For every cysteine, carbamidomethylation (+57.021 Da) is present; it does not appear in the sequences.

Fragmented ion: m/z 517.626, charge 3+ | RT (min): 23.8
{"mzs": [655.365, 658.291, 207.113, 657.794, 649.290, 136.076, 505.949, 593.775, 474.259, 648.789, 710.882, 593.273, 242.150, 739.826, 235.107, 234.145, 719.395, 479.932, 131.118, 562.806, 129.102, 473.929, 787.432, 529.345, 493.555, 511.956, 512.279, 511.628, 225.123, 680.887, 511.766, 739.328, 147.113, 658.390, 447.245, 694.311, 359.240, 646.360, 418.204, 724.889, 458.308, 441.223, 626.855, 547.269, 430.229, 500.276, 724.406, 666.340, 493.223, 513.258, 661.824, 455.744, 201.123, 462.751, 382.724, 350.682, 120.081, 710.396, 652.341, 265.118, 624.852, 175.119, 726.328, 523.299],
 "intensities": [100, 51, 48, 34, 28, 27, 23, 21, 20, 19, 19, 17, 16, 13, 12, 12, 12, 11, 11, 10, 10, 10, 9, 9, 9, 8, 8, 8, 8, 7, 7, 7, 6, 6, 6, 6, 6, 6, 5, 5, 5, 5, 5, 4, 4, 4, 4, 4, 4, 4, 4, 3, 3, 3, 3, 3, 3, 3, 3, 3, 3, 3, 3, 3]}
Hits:
- LQGKLSHEEAVLAR | secure
Mods: none | Monoisotopic mass: 1549.8576 Da | Share of listed intensity explained: 36% | Bond coverage: 11 of 13 | Observed mass: 1549.856 Da
Fragment matches: 175.119: y1, 225.123: b2-NH3, 242.150: b2, 359.240: y3, 382.724: b7 2+, 447.245: b8 2+, 458.308: y4, 462.751: y8 2+, 479.932: y13 3+, 511.628: p-H2O 3+, 511.766: b9 2+, 511.956: p-NH3 3+, 529.345: y5, 562.806: y10 2+, 626.855: y11 2+, 646.360: y12-H2O 2+, 655.365: y12 2+, 658.390: y6, 710.396: y13-H2O 2+, 710.882: y13-NH3 2+, 719.395: y13 2+, 787.432: y7

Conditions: The sample: run type: standard. Tandem mass spectra were obtained by HCD. The peptides are synthetic standards.